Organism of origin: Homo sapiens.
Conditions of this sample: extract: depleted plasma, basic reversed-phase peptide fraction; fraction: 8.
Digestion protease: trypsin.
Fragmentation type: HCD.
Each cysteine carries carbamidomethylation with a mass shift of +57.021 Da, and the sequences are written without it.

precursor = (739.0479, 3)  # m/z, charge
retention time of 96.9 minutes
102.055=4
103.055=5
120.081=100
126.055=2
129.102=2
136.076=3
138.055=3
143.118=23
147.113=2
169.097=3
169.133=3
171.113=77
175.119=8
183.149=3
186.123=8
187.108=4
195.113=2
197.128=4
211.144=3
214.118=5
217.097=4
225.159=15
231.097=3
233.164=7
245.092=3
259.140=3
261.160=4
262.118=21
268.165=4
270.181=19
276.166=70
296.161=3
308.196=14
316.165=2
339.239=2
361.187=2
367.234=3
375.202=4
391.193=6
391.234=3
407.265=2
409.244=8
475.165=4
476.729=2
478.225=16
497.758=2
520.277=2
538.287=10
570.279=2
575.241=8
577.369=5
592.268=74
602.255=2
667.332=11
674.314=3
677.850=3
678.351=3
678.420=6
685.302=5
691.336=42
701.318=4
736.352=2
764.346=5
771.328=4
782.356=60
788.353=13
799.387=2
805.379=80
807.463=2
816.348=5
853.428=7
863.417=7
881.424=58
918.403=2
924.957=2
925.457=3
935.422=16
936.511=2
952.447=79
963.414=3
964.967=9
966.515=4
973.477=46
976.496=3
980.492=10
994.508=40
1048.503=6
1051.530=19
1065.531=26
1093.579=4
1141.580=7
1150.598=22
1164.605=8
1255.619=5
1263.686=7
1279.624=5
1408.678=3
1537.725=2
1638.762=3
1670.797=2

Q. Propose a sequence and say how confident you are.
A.
- VAVPPLTEEDVLFNVNSDTR (99%)

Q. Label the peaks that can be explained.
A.
120.081,imm F
805.379,y7
952.447,y8
171.113,b2
592.268,y5
276.166,y2
973.477,y17(2+)
691.336,y6
1065.531,y9
143.118,a2
1150.598,b11
262.118,int(FN)
1051.530,b10
270.181,b3
478.225,y4
935.422,y8-NH3
308.196,int(PPL)
788.353,y7-NH3
667.332,int(PPLTEE)
538.287,int(PPLTE)
964.967,y17-NH3(2+)
1164.605,y10
175.119,y1
575.241,y5-NH3
409.244,int(PPLT)
186.123,int(NV-CO)
233.164,int(LF-CO)
1263.686,b12
1048.503,y9-NH3
391.193,y3
678.420,b7
214.118,int(NV)
685.302,int(PLTEED)
1279.624,y11
577.369,b6
475.165,int(TEED)
268.165,int(AVP)
102.055,imm E
375.202,int(LFN)
197.128,int(VP)
261.160,int(LF)
1638.762,y14
231.097,int(TE)
169.133,int(VP-CO)
211.144,int(PL)
925.457,y16(2+) 13C
183.149,int(PL-CO)
674.314,y6-NH3
367.234,b4
259.140,y2-NH3
1408.678,y12
339.239,a4
195.113,int(PP)
361.187,int(FNV)
807.463,b8
476.729,y8(2+)
570.279,int(PLTEE)
1537.725,y13
924.957,y16(2+)
936.511,b9
407.265,int(VPPL)

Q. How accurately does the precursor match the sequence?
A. m/z (calc) = 739.0462; error = +2.3 ppm.